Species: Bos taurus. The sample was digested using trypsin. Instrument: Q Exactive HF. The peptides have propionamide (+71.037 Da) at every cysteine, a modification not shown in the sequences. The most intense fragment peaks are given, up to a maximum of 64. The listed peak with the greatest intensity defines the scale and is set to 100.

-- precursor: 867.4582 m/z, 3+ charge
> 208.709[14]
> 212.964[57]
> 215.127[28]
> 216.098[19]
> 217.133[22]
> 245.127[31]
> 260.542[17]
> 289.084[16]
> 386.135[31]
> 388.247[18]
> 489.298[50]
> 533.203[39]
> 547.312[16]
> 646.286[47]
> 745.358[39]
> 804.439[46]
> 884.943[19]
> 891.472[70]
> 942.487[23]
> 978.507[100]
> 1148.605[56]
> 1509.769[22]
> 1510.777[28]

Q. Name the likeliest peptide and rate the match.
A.
#1 [Acetyl]-MDPFLVLLHSVSAGLSSSDLTQLK (confidence 0.99)

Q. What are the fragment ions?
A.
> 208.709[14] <unassigned>
> 212.964[57] <unassigned>
> 215.127[28] <unassigned>
> 216.098[19] <int SAG>
> 217.133[22] <int PF-CO>
> 245.127[31] <int PF>
> 260.542[17] <unassigned>
> 289.084[16] <b2>
> 386.135[31] <b3>
> 388.247[18] <y3>
> 489.298[50] <y4>
> 533.203[39] <b4>
> 547.312[16] <unassigned>
> 646.286[47] <b5>
> 745.358[39] <b6>
> 804.439[46] <y7>
> 884.943[19] <unassigned>
> 891.472[70] <y8>
> 942.487[23] <b18++>
> 978.507[100] <y9>
> 1148.605[56] <y11>
> 1509.769[22] <b14>
> 1510.777[28] <b14 13C>

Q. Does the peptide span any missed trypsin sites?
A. Count: 0.

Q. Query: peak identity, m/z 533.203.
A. m/z 533.203 is due to b4, that is, the first 4 residues (MDPF), charge 1+.

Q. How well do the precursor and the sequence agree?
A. The deviation from the calculated m/z of 867.4595 is -1.5 ppm.

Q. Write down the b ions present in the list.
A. b2, b3, b4, b5, b6, b14 and b18.